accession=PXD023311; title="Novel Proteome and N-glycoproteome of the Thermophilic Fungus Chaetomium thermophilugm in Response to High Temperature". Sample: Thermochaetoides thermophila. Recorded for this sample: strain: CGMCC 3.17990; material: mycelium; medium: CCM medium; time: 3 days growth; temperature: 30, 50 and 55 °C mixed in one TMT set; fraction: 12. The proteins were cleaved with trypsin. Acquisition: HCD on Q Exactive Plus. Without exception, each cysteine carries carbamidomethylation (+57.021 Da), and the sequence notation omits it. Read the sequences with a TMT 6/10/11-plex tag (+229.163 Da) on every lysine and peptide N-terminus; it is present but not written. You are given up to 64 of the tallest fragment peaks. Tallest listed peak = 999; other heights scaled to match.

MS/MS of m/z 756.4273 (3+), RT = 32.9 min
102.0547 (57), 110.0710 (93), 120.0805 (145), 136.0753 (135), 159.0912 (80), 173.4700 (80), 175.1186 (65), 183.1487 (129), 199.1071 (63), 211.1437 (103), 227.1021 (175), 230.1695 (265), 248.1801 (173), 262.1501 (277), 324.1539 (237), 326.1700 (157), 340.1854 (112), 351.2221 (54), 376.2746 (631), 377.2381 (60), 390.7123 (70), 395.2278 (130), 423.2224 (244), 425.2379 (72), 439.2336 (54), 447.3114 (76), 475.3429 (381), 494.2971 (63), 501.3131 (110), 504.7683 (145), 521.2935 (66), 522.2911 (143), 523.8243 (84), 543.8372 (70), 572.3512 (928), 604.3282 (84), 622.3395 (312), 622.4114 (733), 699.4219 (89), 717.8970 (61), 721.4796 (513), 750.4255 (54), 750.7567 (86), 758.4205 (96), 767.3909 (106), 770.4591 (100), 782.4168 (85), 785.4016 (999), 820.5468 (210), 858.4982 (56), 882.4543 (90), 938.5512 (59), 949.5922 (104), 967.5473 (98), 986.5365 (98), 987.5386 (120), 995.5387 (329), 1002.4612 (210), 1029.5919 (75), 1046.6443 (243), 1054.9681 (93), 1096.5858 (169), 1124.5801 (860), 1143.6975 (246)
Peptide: FGSTYPIEPPEVVFVK
Assignment confidence: 0.99
Not ruled out: none in contention
Precursor mass error: -2.4 ppm; Share of listed intensity explained: 78%; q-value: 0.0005; Organism: Chaetomium thermophilum; Precursor neutral mass: 2266.260 Da; Order not shown by the fragments: G2-S3
Fragment matches: 102.0547 -> imm. E, 120.0805 -> imm. F, 136.0753 -> imm. Y, 183.1487 -> int PI-CO, 199.1071 -> int EP-CO, 211.1437 -> int PI, 227.1021 -> int EP, 230.1695 -> whole tag, 324.1539 -> int EPP, 326.1700 -> int PEV, 340.1854 -> int PIE, 376.2746 -> y1+, 377.2381 -> b1+, 423.2224 -> int PPEV, 425.2379 -> int PEVV, 475.3429 -> y2+, 521.2935 -> b3+, 522.2911 -> int PPEVV, 523.8243 -> y7++, 572.3512 -> y8++, 604.3282 -> b4-H2O+, 622.3395 -> b4+, 622.4114 -> y3+, 721.4796 -> y4+, 750.4255 -> precursor-H2O+++, 750.7567 -> precursor-NH3+++, 767.3909 -> b5-H2O+, 785.4016 -> b5+, 820.5468 -> y5+, 882.4543 -> b6+, 949.5922 -> y6+, 967.5473 -> a7+, 995.5387 -> b7+, 1046.6443 -> y7+, 1096.5858 -> a8+, 1124.5801 -> b8+, 1143.6975 -> y8+